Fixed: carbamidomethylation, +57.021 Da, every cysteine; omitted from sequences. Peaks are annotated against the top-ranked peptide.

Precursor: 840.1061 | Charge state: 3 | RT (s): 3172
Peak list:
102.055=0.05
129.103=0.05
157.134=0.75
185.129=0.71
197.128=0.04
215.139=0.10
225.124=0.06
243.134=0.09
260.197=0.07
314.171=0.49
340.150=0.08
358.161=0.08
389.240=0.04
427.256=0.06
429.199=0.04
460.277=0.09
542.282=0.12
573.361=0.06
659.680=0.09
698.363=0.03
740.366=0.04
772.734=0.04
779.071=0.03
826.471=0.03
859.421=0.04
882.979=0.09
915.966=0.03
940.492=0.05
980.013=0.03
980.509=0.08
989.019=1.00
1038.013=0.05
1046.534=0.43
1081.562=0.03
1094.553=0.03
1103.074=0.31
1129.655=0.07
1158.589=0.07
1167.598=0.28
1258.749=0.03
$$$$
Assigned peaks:
102.055: Imm-E
157.134: a2+
185.129: b2+
215.139: int. LE-CO
225.124: int. LE-H2O
243.134: int. LE
260.197: y2+
314.171: b3+
340.150: int. ELD-H2O
358.161: int. ELD
427.256: b4+
542.282: b5+
573.361: y5+
882.979: y15++
940.492: y16++
980.013: y17-H2O++
980.509: y17-NH3++
989.019: y17++
1038.013: y18-NH3++
1046.534: y18++
1094.553: y19-NH3++
1103.074: y19++
1158.589: y20-H2O++
1167.598: y20++
Interpretation: ALELDPDN[Deamidated]ETYKSNLKIAELKL (50%) / ALELDPDNETYKSN[Deamidated]LKIAELKL (40%)
The doubt is over which residue is modified.
Protein's organism: Homo sapiens
Measured neutral mass: 2517.296 Da

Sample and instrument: Derived from Homo sapiens. Experimental condition: strain: Jurkat; extract: K-GG peptide immunoprecipitation; method: SILAC triple labelling (light/medium/heavy), basic reversed-phase fractionation; fraction: basic reversed-phase fraction 2. Tandem mass spectra were obtained by HCD.